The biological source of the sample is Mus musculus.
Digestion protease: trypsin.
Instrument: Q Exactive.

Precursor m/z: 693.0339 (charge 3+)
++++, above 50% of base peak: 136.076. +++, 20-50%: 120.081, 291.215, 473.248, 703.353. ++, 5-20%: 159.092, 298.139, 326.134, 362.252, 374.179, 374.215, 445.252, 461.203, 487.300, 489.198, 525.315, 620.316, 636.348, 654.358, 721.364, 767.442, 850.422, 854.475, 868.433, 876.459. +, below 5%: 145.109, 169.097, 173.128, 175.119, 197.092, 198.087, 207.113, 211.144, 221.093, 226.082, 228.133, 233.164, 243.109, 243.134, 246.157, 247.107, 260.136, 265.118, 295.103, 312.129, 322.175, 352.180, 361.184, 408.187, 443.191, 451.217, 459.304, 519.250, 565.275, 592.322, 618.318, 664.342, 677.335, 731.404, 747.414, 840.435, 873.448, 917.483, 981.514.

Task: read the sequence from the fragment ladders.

Neutral mass 2076.080 Da (precursor m/z 693.0339, 3+).

Take water plus a proton (19.018) as the start and read the y series from the C-terminus:
y1 291.215: +272.197 = K(+144.10)
y2 362.252: +71.037 = A
y3 525.315: +163.063 = Y
y4 654.358: +129.043 = E
y5 767.442: +113.084 = L/I
y6 854.475: +87.033 = S
Delta mass, final y ion to intact peptide (MH+): 1222.61 = unidentified residues

The b-ion series, read from the N-terminus, with a start of 1.007 (one proton):
b1 260.136: +259.129 = D with the terminal +144.10
b2 374.179: +114.043 = N
b3 473.248: +99.069 = V
b4 620.316: +147.068 = F
b5 721.364: +101.048 = T
b6 868.433: +147.069 = F
b7 981.514: +113.081 = L/I

Between the cleavages of b 981.514 and y 854.475, by the precursor mass: 242.11 = a gap that may be N + Q (this step gives no order)

Combined: (itraq4)-DNVFTFL{242.11}SLEYAK(itraq4). These steps give only the mass of each gap. L is written for L/I.

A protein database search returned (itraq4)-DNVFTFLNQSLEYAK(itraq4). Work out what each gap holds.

The gap of 242.11 is NQ, calculated 242.102.
Whole peptide: calculated 2076.077 Da, measured 2076.080.

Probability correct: 99%
Marked peaks:
120.081,imm. F
136.076,imm. Y
145.109,tag ion
228.133,int. LN
243.109,int. NQ
243.134,int. LE
260.136,b1
291.215,y1
361.184,int. NVF
362.252,y2
374.179,b2
445.252,a3
473.248,b3
525.315,y3
592.322,a4
620.316,b4
636.348,y4-H2O
654.358,y4
703.353,b5-H2O
721.364,b5
767.442,y5
840.435,a6
850.422,b6-H2O
854.475,y6
868.433,b6
981.514,b7